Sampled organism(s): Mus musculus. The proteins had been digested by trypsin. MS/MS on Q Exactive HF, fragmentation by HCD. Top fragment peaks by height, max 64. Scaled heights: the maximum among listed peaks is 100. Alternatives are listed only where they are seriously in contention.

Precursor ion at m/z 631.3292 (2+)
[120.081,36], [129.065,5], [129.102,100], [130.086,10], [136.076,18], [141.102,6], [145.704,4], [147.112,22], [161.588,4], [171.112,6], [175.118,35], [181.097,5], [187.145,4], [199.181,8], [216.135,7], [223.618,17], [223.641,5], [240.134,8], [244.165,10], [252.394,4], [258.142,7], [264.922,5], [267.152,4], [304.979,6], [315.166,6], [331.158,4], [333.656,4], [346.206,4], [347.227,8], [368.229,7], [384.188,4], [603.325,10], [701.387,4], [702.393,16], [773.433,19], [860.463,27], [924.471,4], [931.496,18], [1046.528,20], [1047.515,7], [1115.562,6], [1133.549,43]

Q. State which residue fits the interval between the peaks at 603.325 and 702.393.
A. Observed 99.068, residue mass 99.068, matched to valine (V).

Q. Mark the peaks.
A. y(1) +R (175.118) | y(5) (603.325) | y(6) +V (702.393) | y(7) +A (773.433) | y(8) +S (860.463) | y(9) +A (931.496) | y(10) +D (1046.528) | y(11) +S (1133.549) | b(2) +KS (216.135) | b(3) +D (331.158) | y(3)-17 (368.229) | y(11)-18 (1115.562) | b(4)-18 (384.188) | int. SAV-18 (240.134) | int. SAV (258.142)

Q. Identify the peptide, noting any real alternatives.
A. {"KSDASAVMSPLR": "99%"}

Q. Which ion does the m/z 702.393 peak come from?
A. The peak at m/z 702.393 is assigned to y(6), which represents the last 6 residues (VMSPLR), charge 1+.